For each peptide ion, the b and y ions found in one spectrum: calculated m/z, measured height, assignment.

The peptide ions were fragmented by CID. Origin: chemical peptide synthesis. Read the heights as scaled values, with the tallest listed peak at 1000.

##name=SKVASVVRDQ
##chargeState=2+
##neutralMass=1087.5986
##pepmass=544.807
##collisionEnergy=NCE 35
m/z (Th) | abundance | annotation
216.134 | 360 | b2
262.103 | 40 | y2
315.203 | 280 | b3
386.240 | 230 | b4
387.709 | 30 | y7++
414.259 | 30 | b8++
418.204 | 180 | y3
471.772 | 170 | b9++
473.272 | 70 | b5
501.291 | 50 | y9++
517.273 | 440 | y4
572.340 | 160 | b6
616.341 | 220 | y5
671.409 | 70 | b7
703.373 | 550 | y6
774.410 | 1000 | y7
827.510 | 60 | b8
873.479 | 820 | y8
942.537 | 80 | b9

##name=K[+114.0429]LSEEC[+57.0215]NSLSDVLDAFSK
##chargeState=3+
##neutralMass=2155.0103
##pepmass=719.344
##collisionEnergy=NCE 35
m/z (Th) | abundance | annotation
234.145 | 60 | y2
356.229 | 90 | b2
381.213 | 110 | y3
390.219 | 10 | y7++
431.192 | 20 | b6++
443.261 | 50 | b3
452.250 | 120 | y4
488.214 | 40 | b7++
491.248 | 50 | y9++
531.730 | 200 | b8++
547.790 | 50 | y10++
567.277 | 480 | y5
572.304 | 90 | b4
588.272 | 400 | b9++
591.306 | 40 | y11++
631.788 | 190 | b10++
648.328 | 50 | y12++
680.361 | 940 | y6
689.301 | 380 | b11++
701.346 | 220 | b5
728.343 | 20 | y13++
738.835 | 420 | b12++
779.430 | 220 | y7
792.864 | 40 | y14++
795.377 | 160 | b13++
852.891 | 80 | b14++
857.385 | 30 | y15++
861.377 | 80 | b6
888.409 | 130 | b15++
894.457 | 390 | y8
900.901 | 60 | y16++
957.443 | 30 | y17++
961.944 | 110 | b16++
975.420 | 70 | b7
981.489 | 1000 | y9
1005.460 | 80 | b17++
1062.452 | 80 | b8
1094.573 | 150 | y10
1175.536 | 60 | b9
1181.605 | 40 | y11

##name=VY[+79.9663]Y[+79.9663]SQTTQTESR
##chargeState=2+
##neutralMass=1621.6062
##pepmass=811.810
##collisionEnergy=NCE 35
m/z (Th) | abundance | annotation
262.151 | 170 | y2
343.105 | 350 | b2
391.194 | 140 | y3
475.731 | 10 | y8++
492.241 | 690 | y4
586.135 | 710 | b3
620.300 | 650 | y5
673.167 | 180 | b4
721.348 | 1000 | y6
762.276 | 180 | y11++
801.226 | 270 | b5
822.395 | 970 | y7
902.273 | 310 | b6
950.454 | 280 | y8
1003.321 | 140 | b7
1037.486 | 650 | y9
1131.380 | 310 | b8
1232.427 | 80 | b9
1280.516 | 570 | y10
1361.470 | 120 | b10
1448.502 | 30 | b11

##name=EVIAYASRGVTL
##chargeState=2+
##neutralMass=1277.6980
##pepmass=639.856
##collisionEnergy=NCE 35
m/z (Th) | abundance | annotation
229.118 | 20 | b2
233.150 | 320 | y2
342.202 | 40 | b3
389.239 | 40 | y4
413.239 | 40 | b4
469.259 | 10 | y9++
474.251 | 40 | b9++
523.785 | 120 | b10++
525.801 | 50 | y10++
545.341 | 60 | y5
574.309 | 620 | b11++
575.335 | 20 | y11++
576.303 | 60 | b5
632.373 | 70 | y6
647.340 | 10 | b6
703.410 | 150 | y7
734.372 | 20 | b7
866.473 | 130 | y8
890.473 | 160 | b8
937.510 | 90 | y9
947.495 | 50 | b9
1046.563 | 1000 | b10
1050.594 | 40 | y10
1147.611 | 20 | b11

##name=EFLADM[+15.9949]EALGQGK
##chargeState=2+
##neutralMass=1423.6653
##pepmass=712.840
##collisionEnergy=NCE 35
m/z (Th) | abundance | annotation
204.134 | 100 | y2
277.118 | 140 | b2
332.193 | 100 | y3
389.214 | 1000 | y4
390.202 | 160 | b3
425.210 | 10 | y8++
461.239 | 70 | b4
482.724 | 20 | y9++
502.298 | 560 | y5
573.336 | 330 | y6
574.784 | 800 | y11++
576.266 | 120 | b5
648.319 | 40 | y12++
702.378 | 260 | y7
723.302 | 30 | b6
849.413 | 380 | y8
852.344 | 80 | b7
923.382 | 200 | b8
964.440 | 940 | y9
1035.478 | 770 | y10
1036.466 | 560 | b9
1093.487 | 80 | b10
1148.562 | 240 | y11
1221.546 | 360 | b11
1278.567 | 60 | b12

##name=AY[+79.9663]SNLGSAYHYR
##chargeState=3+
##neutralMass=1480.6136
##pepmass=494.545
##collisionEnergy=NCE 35
m/z (Th) | abundance | annotation
175.119 | 70 | y1
238.124 | 60 | y3++
315.074 | 380 | b2
319.656 | 110 | y4++
338.182 | 140 | y2
355.174 | 150 | y5++
398.690 | 120 | y6++
402.106 | 180 | b3
427.201 | 660 | y7++
475.241 | 360 | y3
483.743 | 110 | y8++
516.149 | 140 | b4
540.765 | 160 | y9++
572.727 | 40 | b10++
584.281 | 1000 | y10++
629.233 | 200 | b5
638.305 | 260 | y4
654.258 | 50 | b11++
686.255 | 50 | b6
705.796 | 280 | y11++
709.342 | 100 | y5
773.287 | 30 | b7
796.374 | 80 | y6
844.324 | 30 | b8
853.395 | 90 | y7
966.479 | 10 | y8